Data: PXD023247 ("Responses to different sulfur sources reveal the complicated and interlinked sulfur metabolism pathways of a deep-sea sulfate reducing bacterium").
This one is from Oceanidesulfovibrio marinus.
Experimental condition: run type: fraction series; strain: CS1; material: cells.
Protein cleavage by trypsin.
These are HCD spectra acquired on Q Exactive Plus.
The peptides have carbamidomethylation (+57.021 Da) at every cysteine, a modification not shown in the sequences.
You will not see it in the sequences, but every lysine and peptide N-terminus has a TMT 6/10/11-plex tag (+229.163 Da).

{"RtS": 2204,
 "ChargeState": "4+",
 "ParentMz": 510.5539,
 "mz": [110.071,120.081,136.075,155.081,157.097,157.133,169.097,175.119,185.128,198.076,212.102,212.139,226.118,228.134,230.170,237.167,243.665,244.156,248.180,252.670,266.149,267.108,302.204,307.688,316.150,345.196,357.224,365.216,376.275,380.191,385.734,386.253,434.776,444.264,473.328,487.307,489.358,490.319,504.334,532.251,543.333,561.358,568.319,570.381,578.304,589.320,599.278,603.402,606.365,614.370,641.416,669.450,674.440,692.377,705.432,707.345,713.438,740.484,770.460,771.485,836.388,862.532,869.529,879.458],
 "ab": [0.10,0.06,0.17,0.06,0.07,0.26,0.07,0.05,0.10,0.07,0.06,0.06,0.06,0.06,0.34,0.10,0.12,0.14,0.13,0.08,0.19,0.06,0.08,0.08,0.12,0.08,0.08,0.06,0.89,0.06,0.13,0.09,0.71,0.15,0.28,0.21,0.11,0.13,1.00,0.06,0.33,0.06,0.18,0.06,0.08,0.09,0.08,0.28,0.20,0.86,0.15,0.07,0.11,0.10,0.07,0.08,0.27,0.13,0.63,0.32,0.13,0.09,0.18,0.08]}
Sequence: DVVAVGVSTGGPPAVQK
Conf.: confident, 99%
Elemental formula: C85[13C]8H157N21[15N]2O27; Theoretical neutral mass: 2038.1828 Da; Precursor error: +1.8 ppm; Intensity explained: 64%; Bonds covered: 13 of 16; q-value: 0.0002; Source protein: Protein-glutamate methylesterase/protein-glutamine glutaminase (cheB, A0A6P1ZIT9); Position in protein: 171-187; Species: Oceanidesulfovibrio marinus; Order not fixed by the main ion series: S8-G11
Peak identities: int(GP) 155.081, int(VG) 157.097, int(PA) 169.097, int(GGP) 212.102, int(VQ) 228.134, intact tag 230.170, y2-NH3++ 244.156, y2++ 252.670, int(PPA) 266.149, y3++ 302.204, b1+ 345.196, int(PPAV) 365.216, y1+ 376.275, y5++ 386.253, y6++ 434.776, b2+ 444.264, y2-NH3+ 487.307, y2+ 504.334, b3+ 543.333, y3+ 603.402, b4+ 614.370, y4+ 674.440, b5+ 713.438, b6+ 770.460, y5+ 771.485, b7+ 869.529